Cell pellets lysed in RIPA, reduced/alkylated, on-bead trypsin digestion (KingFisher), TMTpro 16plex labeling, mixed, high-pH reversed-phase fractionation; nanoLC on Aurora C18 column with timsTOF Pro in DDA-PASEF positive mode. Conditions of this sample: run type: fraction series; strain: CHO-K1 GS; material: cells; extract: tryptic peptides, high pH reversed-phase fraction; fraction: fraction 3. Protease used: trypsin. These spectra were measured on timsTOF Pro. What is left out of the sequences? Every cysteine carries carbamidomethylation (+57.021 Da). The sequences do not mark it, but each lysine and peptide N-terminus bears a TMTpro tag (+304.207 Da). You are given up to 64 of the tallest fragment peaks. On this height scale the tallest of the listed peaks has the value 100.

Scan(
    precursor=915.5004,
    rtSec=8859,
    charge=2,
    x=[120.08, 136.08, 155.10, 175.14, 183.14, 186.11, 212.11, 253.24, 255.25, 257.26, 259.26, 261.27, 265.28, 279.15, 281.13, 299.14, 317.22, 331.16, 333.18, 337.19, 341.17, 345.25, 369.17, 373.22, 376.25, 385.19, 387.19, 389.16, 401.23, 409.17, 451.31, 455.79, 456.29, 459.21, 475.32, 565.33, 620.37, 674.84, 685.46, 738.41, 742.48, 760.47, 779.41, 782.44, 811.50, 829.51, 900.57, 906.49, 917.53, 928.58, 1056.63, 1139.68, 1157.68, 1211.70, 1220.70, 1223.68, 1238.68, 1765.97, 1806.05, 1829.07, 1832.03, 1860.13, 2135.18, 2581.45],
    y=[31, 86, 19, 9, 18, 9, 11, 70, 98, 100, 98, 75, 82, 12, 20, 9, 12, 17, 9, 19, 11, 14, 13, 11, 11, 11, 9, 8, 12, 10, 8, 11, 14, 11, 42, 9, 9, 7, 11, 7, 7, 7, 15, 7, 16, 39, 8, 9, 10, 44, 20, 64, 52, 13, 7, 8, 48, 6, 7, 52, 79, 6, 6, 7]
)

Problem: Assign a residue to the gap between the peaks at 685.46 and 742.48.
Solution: The distance between the peaks is 57.02, which fits the residue mass of glycine (G), 57.02.

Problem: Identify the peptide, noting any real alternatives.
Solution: AVPLGSVQTVSGYTF
Estimated confidence: firm, 99%

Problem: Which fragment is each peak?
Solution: 120.08 is imm. F, 136.08 is imm. Y, 376.25 is b1, 409.17 is internal-SGYT, 475.32 is b2, 685.46 is b4, 742.48 is b5, 811.50 is b6-H2O, 829.51 is b6, 900.57 is a7, 906.49 is parent-H2O(2+), 928.58 is b7, 1056.63 is b8, 1139.68 is b9-H2O, 1157.68 is b9

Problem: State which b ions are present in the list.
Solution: b1, b2, b4, b5, b6, b7, b8 and b9.

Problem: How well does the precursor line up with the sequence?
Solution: The expected m/z is 915.5021, making the error -1.8 ppm.

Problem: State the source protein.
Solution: O-phosphoseryl-tRNA(Sec) selenium transferase (Sepsecs, A0A8C2MZL5), residues 405 to 419; the same sequence is also encoded elsewhere (other genes: 1).

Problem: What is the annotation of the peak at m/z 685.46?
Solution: At m/z 685.46: b4, corresponding to the first 4 residues (AVPL), charge 1+.